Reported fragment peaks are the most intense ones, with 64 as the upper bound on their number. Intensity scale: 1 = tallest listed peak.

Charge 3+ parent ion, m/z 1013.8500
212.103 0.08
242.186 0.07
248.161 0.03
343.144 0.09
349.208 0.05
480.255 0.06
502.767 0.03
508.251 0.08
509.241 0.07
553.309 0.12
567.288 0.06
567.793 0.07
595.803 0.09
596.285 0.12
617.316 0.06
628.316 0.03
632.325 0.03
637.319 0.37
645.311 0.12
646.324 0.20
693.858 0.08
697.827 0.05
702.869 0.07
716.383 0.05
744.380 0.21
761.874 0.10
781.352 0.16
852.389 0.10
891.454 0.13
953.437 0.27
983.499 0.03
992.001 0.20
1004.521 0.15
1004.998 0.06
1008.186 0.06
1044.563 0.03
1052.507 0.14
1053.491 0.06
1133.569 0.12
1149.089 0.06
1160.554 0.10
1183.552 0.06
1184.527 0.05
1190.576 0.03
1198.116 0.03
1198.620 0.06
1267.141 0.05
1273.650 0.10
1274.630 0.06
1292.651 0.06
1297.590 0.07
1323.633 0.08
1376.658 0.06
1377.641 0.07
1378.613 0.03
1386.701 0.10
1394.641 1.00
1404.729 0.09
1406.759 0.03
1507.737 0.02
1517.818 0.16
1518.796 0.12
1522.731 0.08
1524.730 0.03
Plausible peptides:
1. ALADHHVFLEGTLLKPNMVTSGQSCSRK, 0.99
Elemental formula: C131H215N39O40S2
Share of listed intensity explained: 75%
Bond coverage: 16 of 27
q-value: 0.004
Measured neutral mass: 3038.528 Da
Ion assignments: 1394.64 = y13, 637.32 = b12-H2O^2+, 953.44 = y9, 744.38 = b7, 646.32 = b12^2+, 1517.82 = b14, 1004.52 = b9, 1052.51 = y10, 891.45 = b8, 1133.57 = b10, 645.31 = b6, 1273.65 = b12-H2O, 761.87 = y14^2+, 852.39 = y8, 1386.70 = b13-H2O, 1404.73 = b13, 595.80 = b11^2+, 343.14 = PNM internal, 1522.73 = y14, 693.86 = b13-H2O^2+, 212.10 = PN internal, 508.25 = b5, 702.87 = b13^2+, 242.19 = LK internal, 1377.64 = y13-NH3, 1297.59 = y12, 567.79 = b10^2+ iso1, 1376.66 = y13-H2O, 1183.55 = y11, 480.26 = a5, 1008.19 = precursor-NH3^3+, 617.32 = a6, 567.29 = b10^2+, 1198.62 = y22^2+ iso1, 716.38 = a7, 697.83 = y13^2+, 502.77 = b9^2+, 1198.12 = y22^2+, 1190.58 = b11

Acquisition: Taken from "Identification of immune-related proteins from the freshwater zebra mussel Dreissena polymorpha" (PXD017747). Material from Dreissena polymorpha was analysed. The protease here was trypsin. Instrument = Q Exactive HF.